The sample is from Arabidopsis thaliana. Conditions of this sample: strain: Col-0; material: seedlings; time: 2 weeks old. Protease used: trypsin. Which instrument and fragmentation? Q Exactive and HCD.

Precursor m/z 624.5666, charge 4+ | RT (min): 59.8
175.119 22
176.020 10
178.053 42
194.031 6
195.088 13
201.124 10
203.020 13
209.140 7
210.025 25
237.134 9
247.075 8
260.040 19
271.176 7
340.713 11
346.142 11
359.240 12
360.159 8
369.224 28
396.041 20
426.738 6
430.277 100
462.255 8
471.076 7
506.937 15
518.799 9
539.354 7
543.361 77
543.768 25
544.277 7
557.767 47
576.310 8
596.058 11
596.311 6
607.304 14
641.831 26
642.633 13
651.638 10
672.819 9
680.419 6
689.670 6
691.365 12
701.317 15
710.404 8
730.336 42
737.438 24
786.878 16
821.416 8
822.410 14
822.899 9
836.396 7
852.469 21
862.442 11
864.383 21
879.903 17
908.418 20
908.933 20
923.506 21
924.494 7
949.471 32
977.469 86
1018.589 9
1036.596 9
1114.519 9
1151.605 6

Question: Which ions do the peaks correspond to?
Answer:
* 175.119 = y1
* 195.088 = int. GH
* 209.140 = int. HV-28
* 237.134 = int. HV
* 247.075 = int. MD
* 271.176 = y2-17
* 340.713 = y6^2+
* 346.142 = int. VMD
* 359.240 = y3
* 360.159 = int. MDL
* 369.224 = y7^2+
* 426.738 = y8^2+
* 430.277 = y4
* 462.255 = y9^2+
* 506.937 = y14^3+
* 518.799 = y10^2+
* 543.361 = y5
* 557.767 = b10^2+
* 576.310 = y11^2+
* 607.304 = b11^2+
* 641.831 = y12^2+
* 651.638 = b18^3+
* 672.819 = b12^2+
* 680.419 = y6
* 691.365 = y13^2+
* 701.317 = b7
* 730.336 = b13^2+
* 737.438 = y7
* 786.878 = b14^2+
* 852.469 = y8
* 864.383 = b8
* 879.903 = b16^2+
* 908.418 = b17^2+
* 923.506 = y9
* 949.471 = a9
* 977.469 = b9
* 1018.589 = y10-18
* 1036.596 = y10
* 1114.519 = b10
* 1151.605 = y11

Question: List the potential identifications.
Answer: DGTGVRDYIHVMDLADGHIAALR
Estimated probability: 0.99

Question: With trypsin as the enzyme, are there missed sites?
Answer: 1 in total, after R6.